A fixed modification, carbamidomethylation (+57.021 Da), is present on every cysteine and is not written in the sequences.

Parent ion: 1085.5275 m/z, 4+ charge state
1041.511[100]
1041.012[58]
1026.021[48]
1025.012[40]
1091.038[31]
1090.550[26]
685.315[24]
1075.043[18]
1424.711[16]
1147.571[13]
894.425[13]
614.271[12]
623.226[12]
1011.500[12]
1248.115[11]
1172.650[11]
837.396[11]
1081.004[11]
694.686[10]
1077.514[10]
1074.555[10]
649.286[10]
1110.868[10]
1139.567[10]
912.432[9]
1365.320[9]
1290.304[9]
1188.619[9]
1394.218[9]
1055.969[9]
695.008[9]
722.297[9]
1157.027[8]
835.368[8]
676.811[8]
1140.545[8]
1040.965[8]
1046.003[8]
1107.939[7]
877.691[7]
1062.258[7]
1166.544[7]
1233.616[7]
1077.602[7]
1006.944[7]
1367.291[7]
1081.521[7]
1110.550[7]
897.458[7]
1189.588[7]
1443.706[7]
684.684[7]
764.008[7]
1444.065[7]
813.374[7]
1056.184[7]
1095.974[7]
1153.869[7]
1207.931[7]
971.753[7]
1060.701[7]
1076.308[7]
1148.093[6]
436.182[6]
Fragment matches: y18++ 1041.012, y19++ +V 1090.550, y22++ +SDI 1248.115, y24+++ +AD 894.425, y37+++ 1365.320, b7 614.271, b8 +A 685.315, b9 +Q 813.374, b10 +V 912.432, b11 +V 1011.500, b12 +Q 1139.567, b14 +WV 1424.711, y7-NH3 835.368, y19-H2O++ 1081.521, precursor-H2O++++ 1081.004, y18++ isotope 1041.511
Possible identities:
* GSTPEAAAQVVQWVSFADSDIVPPASTW[Dioxidation]VFPTLGIM[Oxidation]HHNK [30%]
* something unlisted [70%]
Observed mass: 4338.081 Da

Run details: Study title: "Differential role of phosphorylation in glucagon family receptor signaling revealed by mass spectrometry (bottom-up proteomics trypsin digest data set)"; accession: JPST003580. The sample analysed here came from Homo sapiens. Recorded for this sample: strain: FreeStyle 293-F; material: cells; treatment: vehicle (DMSO); time: 10 min. Protease for the digest: trypsin.